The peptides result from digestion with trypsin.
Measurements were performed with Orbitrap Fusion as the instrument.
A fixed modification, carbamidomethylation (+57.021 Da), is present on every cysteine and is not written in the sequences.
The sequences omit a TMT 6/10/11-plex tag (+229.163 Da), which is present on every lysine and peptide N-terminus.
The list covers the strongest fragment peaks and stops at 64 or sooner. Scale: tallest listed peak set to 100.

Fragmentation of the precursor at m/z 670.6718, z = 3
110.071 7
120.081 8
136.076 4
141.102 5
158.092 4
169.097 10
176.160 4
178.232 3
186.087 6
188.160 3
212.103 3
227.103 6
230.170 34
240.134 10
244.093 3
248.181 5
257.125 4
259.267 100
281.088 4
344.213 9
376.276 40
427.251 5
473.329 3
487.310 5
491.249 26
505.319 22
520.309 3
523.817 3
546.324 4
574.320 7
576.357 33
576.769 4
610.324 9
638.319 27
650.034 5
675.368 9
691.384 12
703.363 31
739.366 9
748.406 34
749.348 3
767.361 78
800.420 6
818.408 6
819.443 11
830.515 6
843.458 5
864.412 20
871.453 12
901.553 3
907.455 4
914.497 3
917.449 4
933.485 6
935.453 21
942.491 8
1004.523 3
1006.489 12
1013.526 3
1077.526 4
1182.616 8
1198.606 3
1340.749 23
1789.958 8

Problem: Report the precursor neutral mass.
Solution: The expression (m/z − 1.00728) × 3 evaluates to 2008.994 Da.

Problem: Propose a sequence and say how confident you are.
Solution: NM(ox)FEPAAANAGDAEK - 0.99

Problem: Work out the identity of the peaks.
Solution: y(1) (376.276), y(2) (505.319), y(3) (576.357), y(4) (691.384), y(5) (748.406), y(6) (819.443), y(7) (933.485), y(8) (1004.523), b(1) (344.213), b(2) (491.249), b(3) (638.319), b(4) (767.361), b(5) (864.412), b(6) (935.453), b(7) (1006.489), b(8) (1077.526), y(2)-H2O (487.310), b(2)-CH4SO (427.251), b(3)-CH4SO (574.320), b(4)-CH4SO (703.363), b(4)-H2O (749.348), b(5)-CH4SO (800.420), b(6)-CH4SO (871.453), b(6)-H2O (917.449), b(7)-CH4SO (942.491), b(8)-CH4SO (1013.526), b(10)-CH4SO (1198.606), a(3) (610.324), a(4) (739.366), a(6) (907.455), internal PA-CO (141.102), internal AN-CO (158.092), internal PA (169.097), internal AN (186.087), internal EP (227.103), internal PAA (240.134), internal AGD (244.093), internal AAN (257.125), immonium F (120.081), whole tag (230.170)